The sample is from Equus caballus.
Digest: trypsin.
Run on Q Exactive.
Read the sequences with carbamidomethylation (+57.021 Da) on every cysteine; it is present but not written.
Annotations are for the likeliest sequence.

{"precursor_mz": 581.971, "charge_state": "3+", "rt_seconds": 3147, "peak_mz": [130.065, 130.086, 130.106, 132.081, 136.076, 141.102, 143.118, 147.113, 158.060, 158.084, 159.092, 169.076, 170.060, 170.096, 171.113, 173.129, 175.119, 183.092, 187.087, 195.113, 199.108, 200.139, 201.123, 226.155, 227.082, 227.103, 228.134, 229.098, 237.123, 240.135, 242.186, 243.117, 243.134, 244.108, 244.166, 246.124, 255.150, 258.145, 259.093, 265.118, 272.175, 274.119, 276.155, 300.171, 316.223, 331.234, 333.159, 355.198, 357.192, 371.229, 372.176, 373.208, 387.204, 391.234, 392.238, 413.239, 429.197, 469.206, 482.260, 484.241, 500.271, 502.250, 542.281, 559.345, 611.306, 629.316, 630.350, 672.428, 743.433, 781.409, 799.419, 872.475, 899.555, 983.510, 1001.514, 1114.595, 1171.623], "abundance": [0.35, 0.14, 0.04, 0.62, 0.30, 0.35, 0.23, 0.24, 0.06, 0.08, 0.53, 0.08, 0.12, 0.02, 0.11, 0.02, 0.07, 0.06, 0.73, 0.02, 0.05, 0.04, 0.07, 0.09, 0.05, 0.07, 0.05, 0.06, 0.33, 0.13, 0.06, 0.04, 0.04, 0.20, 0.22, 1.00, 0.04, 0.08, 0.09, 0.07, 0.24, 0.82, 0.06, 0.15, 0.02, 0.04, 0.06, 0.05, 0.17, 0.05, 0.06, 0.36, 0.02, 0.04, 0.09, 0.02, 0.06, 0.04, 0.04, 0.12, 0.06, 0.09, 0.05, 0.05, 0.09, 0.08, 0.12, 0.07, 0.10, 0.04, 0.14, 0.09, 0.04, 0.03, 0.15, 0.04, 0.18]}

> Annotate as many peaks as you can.
y1 +K	147.113
y2 +E	276.155
y3 +P	373.208
y4 +E	502.250
y5 +K	630.350
y6 +L	743.433
y7 +E	872.475
y8 +E	1001.514
y9 +I	1114.595
y10 +G	1171.623
b2 +SW	274.119
b3 +L	387.204
y1-NH3	130.086
y2-H2O	258.145
y3-H2O	355.198
y4-H2O	484.241
y4-NH3 2+	243.117
y8-H2O	983.510
a2	246.124
internal LWG	357.192
internal ELK	371.229
internal IEE	372.176
internal GIEE	429.197
internal EELK	500.271
Imm-W	159.092

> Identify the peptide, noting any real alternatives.
1) SWLWGIEELKEPEK	confident, 99%

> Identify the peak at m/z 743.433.
What appears at m/z 743.433 is y6, namely the last 6 residues (LKEPEK), charge 1+.